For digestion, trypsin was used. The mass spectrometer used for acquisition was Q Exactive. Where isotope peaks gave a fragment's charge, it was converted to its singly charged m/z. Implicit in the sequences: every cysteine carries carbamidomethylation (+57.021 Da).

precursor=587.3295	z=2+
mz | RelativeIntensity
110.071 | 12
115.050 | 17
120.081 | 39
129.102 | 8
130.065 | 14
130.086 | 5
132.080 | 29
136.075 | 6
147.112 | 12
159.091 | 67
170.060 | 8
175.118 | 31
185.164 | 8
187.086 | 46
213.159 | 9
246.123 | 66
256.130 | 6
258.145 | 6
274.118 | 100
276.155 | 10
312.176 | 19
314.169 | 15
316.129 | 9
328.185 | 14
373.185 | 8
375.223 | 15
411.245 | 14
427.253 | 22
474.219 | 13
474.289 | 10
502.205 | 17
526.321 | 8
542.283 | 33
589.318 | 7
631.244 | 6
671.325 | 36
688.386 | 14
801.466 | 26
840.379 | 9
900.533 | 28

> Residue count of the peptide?
10 amino acid residues.

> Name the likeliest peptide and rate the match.
SWVLVDVVEK (99%)

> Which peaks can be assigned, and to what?
y1-H2O = 129.10; y1-NH3 = 130.09; y1 = 147.11; imm. W = 159.09; internal VL-CO = 185.16; internal VL = 213.16; a2 = 246.12; y2-H2O = 258.15; b2 = 274.12; y2 = 276.16; internal VDV = 314.17; internal LVD = 328.19; b3 = 373.19; y3 = 375.22; internal VLVD = 427.25; y4 = 474.29; y5 = 589.32; y6 = 688.39; y7 = 801.47; y8 = 900.53

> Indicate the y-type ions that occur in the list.
y1, y2, y3, y4, y5, y6, y7 and y8.

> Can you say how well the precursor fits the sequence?
Theoretical m/z 587.3293; mass error +0.3 ppm.

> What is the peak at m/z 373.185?
m/z: 373.185 | Ion: b3 | Description: the first 3 residues (SWV), charge 1+

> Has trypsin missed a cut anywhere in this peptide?
No missed sites.